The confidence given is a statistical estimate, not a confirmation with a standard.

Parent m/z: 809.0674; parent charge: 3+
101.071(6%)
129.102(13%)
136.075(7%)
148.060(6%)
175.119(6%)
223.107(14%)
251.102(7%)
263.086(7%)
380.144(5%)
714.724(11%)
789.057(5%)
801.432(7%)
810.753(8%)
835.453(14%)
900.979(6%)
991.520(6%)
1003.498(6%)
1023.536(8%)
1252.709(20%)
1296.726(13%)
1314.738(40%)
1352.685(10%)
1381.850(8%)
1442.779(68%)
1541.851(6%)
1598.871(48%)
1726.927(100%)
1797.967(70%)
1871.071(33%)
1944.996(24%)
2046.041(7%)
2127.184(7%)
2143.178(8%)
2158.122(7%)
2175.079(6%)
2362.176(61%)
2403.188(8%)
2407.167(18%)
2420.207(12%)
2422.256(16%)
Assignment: SYETM(+15.99)AGAGVPFSANGRPLASGIR [90%]
Modifications: oxidation on M5
Chemical formula: C104H165N31O34S
Calculated monoisotopic mass: 2424.1856 Da
Backbone bonds with an ion: 10 of 23
From protein: Metastasis-associated protein MTA2 (Mta2, Q9R190)
Organism: Mus musculus
Order not fixed by the main ion series: S1-Y2, P11-I23
Ion assignments: 136.075 -> imm Y | 175.119 -> y1 | 223.107 -> a2 | 251.102 -> b2 | 380.144 -> b3 | 835.453 -> y17++ | 1023.536 -> y21++ | 1442.779 -> y14 | 1541.851 -> y15 | 1598.871 -> y16 | 1726.927 -> y18 | 1797.967 -> y19 | 1944.996 -> y20 | 2046.041 -> y21 | 2175.079 -> y22

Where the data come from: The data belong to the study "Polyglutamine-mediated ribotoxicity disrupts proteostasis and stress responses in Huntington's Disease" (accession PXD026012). The study's record names Homo sapiens and Mus musculus. Polysome or detergent-resistant aggregate proteins precipitated with methanol-chloroform, reduced, alkylated and trypsin digested in urea. Peptides were separated by nanoLC on a C18 EASY-Spray column and analysed by data-dependent MS/MS on a Q Exactive Plus or Orbitrap Elite. The sample: method: HCD, Orbitrap MS/MS peak list (MaxQuant). The proteins had been digested by trypsin. Where isotope peaks gave a fragment's charge, it was converted to its singly charged m/z.